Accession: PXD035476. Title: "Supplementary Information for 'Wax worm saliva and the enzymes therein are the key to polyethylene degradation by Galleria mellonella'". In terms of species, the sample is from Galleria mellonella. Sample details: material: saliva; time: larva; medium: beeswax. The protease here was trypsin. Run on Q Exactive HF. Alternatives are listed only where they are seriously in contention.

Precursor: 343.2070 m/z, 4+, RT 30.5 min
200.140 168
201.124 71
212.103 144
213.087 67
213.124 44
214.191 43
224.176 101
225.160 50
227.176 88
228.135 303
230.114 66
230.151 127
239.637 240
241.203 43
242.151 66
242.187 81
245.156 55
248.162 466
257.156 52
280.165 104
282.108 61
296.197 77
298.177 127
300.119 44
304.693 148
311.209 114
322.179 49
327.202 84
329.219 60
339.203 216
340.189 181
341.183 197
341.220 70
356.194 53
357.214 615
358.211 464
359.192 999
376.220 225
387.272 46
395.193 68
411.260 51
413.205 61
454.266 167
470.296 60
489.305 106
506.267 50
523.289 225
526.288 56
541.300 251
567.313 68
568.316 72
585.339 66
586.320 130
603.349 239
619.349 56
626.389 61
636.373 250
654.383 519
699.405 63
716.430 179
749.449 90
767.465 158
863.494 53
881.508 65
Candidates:
#1 KLDPSLLNIQTK, probability 99%
Modifications: none | Formula: C61H108N16O19 | Backbone bonds with an ion: 9 of 11 | Species: Galleria mellonella
Ion assignments: 359.19 -> y(3)-NH3+, 357.21 -> b(3)+, 654.38 -> b(6)+, 248.16 -> y(2)+, 358.21 -> y(3)-H2O+, 228.14 -> int LN, 541.30 -> b(5)+, 636.37 -> b(6)-H2O+, 603.35 -> y(5)+, 376.22 -> y(3)+, 523.29 -> b(5)-H2O+, 339.20 -> b(3)-H2O+, 340.19 -> b(3)-NH3+, 716.43 -> y(6)+, 200.14 -> int LN-CO, 454.27 -> b(4)+, 767.47 -> b(7)+, 212.10 -> int QT-H2O, 586.32 -> y(5)-NH3+, 230.15 -> y(2)-H2O+, 298.18 -> int PSL, 489.31 -> y(4)+, 280.17 -> int PSL-H2O, 224.18 -> b(2)-H2O+, 749.45 -> b(7)-H2O+, 227.18 -> int LL, 242.19 -> b(2)+, 201.12 -> int SL, 341.22 -> int LLN, 213.09 -> int DP, 230.11 -> int QT, 242.15 -> int IQ, 585.34 -> y(5)-H2O+, 881.51 -> b(8)+, 699.41 -> y(6)-NH3+, 626.39 -> a(6)+, 282.11 -> int DPS-H2O, 413.21 -> int LDPS, 329.22 -> a(3)+, 245.16 -> y(4)++, 356.19 -> int NIQ, 863.49 -> b(8)-H2O+, 411.26 -> int PSLL, 225.16 -> b(2)-NH3+, 300.12 -> int DPS, 214.19 -> a(2)+